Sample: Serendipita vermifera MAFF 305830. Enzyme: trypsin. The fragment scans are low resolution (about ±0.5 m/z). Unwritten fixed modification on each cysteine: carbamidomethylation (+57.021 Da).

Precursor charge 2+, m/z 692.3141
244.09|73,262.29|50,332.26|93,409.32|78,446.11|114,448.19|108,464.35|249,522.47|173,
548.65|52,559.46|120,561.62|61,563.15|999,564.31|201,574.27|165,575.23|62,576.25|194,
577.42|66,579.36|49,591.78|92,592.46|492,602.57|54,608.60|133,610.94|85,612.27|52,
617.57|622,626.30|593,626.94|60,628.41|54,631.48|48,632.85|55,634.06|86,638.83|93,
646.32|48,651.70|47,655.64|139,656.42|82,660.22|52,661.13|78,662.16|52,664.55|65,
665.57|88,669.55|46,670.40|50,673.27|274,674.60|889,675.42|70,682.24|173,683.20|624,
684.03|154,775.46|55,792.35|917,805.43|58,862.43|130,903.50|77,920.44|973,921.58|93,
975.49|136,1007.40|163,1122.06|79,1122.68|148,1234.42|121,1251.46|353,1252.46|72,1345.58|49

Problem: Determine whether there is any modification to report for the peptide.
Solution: Nope.

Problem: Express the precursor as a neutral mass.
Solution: The expression (m/z − 1.00728) × 2 evaluates to 1382.614 Da.

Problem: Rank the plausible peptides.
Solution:
  HVGDLGNVQSDEN 99%

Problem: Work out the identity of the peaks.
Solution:
* 262.29 = y2
* 464.35 = y4
* 592.46 = y5
* 805.43 = y7
* 862.43 = y8
* 975.49 = y9
* 409.32 = b4
* 522.47 = b5
* 579.36 = b6
* 792.35 = b8
* 920.44 = b9
* 1007.40 = b10
* 1122.68 = b11
* 1251.46 = b12
* 626.30 = b12^2+
* 244.09 = y2-H2O
* 446.11 = y4-H2O
* 574.27 = y5-H2O
* 673.27 = y6-H2O
* 775.46 = b8-NH3
* 903.50 = b9-NH3
* 683.20 = prec-H2O^2+
* 921.58 = b9 M+1
* 1252.46 = b12 M+1

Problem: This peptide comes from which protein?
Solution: Superoxide dismutase [Cu-Zn] (M408DRAFT_15679, A0A0C3BF15), residues 89 to 101.

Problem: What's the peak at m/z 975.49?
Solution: m/z 975.49: y9, the last 9 residues (LGNVQSDEN), charge 1+.

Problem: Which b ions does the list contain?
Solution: b4, b5, b6, b8, b9, b10, b11 and b12.